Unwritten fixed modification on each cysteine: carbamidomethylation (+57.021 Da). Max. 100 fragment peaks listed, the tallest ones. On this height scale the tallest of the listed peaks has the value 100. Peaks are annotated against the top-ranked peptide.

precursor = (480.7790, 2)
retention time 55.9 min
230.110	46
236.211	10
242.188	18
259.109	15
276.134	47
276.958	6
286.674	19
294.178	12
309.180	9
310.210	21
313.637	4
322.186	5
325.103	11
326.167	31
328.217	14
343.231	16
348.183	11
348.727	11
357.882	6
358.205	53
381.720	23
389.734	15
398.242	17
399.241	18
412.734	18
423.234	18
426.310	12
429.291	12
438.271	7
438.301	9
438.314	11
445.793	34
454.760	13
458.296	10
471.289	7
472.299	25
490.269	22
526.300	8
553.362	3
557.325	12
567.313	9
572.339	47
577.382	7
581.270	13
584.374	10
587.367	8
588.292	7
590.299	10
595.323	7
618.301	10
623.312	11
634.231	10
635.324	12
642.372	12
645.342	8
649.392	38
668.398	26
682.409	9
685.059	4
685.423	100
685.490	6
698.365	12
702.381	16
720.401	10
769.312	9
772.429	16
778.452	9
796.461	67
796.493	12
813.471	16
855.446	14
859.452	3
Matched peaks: 230.110 y(2); 358.205 y(3); 471.289 y(4); 572.339 y(5); 286.674 y(5)(2+); 685.423 y(6); 813.471 y(7); 276.134 b(2); 490.269 b(4); 668.398 y(6)-17; 796.461 y(7)-17; 398.242 y(7)-18(2+); 259.109 b(2)-17; 343.231 internal-TLK
Best candidate: FQLTLKPN (confidence 99%)
Mods: none
Molecular formula: C45H73N11O12
Calculated monoisotopic mass: 959.5440 Da
Share of listed intensity explained: 41%
Bonds covered: 6 of 7
Specificity: one end was not made by the enzyme
Order not fixed by the main ion series: P7-N8

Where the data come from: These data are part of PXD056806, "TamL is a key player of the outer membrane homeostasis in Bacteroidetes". The biological source of the sample is Flavobacterium johnsoniae. Sample details: medium: CYE medium. The protease here was trypsin. These spectra were measured on timsTOF Pro.